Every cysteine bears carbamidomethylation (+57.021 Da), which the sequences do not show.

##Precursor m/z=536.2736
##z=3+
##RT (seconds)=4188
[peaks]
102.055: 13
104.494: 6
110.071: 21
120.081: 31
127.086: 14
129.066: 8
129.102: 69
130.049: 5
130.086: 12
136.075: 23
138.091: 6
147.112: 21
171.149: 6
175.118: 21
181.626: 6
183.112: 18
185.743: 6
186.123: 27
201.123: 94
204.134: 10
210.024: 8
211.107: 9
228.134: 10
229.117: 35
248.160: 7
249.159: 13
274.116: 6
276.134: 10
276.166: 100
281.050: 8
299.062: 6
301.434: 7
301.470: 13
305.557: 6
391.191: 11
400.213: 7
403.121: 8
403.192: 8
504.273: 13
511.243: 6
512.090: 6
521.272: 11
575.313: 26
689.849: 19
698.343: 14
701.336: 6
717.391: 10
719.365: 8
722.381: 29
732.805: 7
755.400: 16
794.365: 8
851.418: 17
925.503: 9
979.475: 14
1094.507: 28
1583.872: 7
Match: VEVGKDQEFAIDTR, 99%
Modified residues: none
Elemental formula: C69H111N19O25
Precursor mass error: -0.5 ppm
What each peak is:
m/z 276.166: y2+
m/z 201.123: a2+
m/z 229.117: b2+
m/z 120.081: imm. F
m/z 722.381: y6+
m/z 1094.507: y9+
m/z 186.123: int(GK)
m/z 575.313: y5+
m/z 175.118: y1+
m/z 689.849: y12++
m/z 851.418: y7+
m/z 979.475: y8+
m/z 504.273: y4+
m/z 102.055: imm. E
m/z 391.191: y3+
m/z 211.107: b2-H2O+

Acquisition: The sample comes from Sus scrofa domesticus. The proteins had been digested by trypsin. The fragmentation method was HCD, and the measurements were made on Q Exactive HF.